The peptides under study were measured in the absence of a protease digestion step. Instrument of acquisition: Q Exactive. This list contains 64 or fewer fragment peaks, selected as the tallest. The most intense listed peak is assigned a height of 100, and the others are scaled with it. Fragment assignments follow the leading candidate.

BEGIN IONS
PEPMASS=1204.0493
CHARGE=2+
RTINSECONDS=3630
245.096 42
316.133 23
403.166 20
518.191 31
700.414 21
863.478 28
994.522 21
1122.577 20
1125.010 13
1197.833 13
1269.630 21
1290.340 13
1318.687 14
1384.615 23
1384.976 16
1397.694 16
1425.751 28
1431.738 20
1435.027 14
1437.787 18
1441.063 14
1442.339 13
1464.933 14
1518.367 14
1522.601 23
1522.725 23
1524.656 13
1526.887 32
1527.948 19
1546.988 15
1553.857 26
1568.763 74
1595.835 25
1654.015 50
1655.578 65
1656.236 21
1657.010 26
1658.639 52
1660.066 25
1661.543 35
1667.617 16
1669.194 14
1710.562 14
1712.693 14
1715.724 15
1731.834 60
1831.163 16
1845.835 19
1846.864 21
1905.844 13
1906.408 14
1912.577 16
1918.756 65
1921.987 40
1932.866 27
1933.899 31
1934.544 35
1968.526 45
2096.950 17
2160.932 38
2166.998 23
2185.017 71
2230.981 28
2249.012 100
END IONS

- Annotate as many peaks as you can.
  316.133: APM[+15.9949] internal; 403.166: b4; 518.191: PM[+15.9949]ASD internal; 700.414: y6; 863.478: y7; 994.522: y8; 1122.577: y9; 1125.010: y19 2+; 1269.630: y10; 1397.694: y11; 1568.763: y13; 1731.834: y14; 1846.864: y15; 1933.899: y16; 2185.017: y19-CH4SO; 2230.981: y19-H2O; 2249.012: y19

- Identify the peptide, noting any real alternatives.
  SAPM[+15.9949]ASDYGNQFQMYNRLIDA-[-0.9840] - 98%